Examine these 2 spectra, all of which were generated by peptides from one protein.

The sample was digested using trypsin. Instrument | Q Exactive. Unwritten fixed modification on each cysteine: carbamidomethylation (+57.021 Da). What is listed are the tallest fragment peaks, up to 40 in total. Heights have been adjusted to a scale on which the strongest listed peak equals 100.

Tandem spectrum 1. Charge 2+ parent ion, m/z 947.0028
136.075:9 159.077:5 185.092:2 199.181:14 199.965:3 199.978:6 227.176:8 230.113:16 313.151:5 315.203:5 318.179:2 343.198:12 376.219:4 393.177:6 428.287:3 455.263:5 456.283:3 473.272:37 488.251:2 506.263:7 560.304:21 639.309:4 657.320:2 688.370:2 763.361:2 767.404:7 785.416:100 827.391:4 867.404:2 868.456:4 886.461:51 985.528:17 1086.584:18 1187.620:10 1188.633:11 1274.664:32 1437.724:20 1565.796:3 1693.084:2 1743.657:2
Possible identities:
1. LITGAYSTTVTPQSPTQK (secure, 99%)
Marked peaks: y3 +TQK = 376.219, y4 +P = 473.272, y5 +S = 560.304, y6 +Q = 688.370, y7 +P = 785.416, y8 +T = 886.461, y9 +V = 985.528, y10 +T = 1086.584, y11 +T = 1187.620, y12 +S = 1274.664, y13 +Y = 1437.724, y15 +GA = 1565.796, b2 +LI = 227.176, b5 +TGA = 456.283, y4-H2O = 455.263, y7-H2O = 767.404, y8-H2O = 868.456, a2 = 199.181, a5 = 428.287, int. TG = 159.077, int. SP = 185.092, int. TQ = 230.113, int. PQS = 313.151, int. ITGA = 343.198, int. TGAY = 393.177, int. PQSPTQ = 639.309, imm(Y) = 136.075, y11 isotope = 1188.633

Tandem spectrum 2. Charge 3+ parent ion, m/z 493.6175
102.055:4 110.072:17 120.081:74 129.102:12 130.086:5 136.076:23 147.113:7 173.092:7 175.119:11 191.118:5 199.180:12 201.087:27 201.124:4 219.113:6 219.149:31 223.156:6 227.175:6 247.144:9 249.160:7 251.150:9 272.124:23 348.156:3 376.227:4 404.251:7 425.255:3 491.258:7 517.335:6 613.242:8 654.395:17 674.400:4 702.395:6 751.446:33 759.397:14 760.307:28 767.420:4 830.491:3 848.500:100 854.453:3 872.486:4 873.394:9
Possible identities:
1. VFAEALPPHLSGLK (secure, 99%)
Marked peaks: y1 +K = 147.113, y4 +SGL = 404.251, y5 +L = 517.335, y6 +H = 654.395, y7 +P = 751.446, y7^2 = 376.227, y8 +P = 848.500, b2 +VF = 247.144, y1-H2O = 129.102, y1-NH3 = 130.086, y8-H2O = 830.491, a2 = 219.149, int. AE-CO = 173.092, int. FA-CO = 191.118, int. AE = 201.087, int. LS = 201.124, int. FA = 219.113, int. HL-CO = 223.156, int. HL = 251.150, int. AEA = 272.124, int. FAE = 348.156, imm(E) = 102.055, imm(H) = 110.072, imm(F) = 120.081

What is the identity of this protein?
Peptidase M16 (FUT82_13050, A0A0B7GR12, Treponema phagedenis).

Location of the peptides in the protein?
VFAEALPPHLSGLK (767-780), LITGAYSTTVTPQSPTQK (903-920).

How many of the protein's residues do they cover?
Sequence coverage is 3% (32 of 996 residues).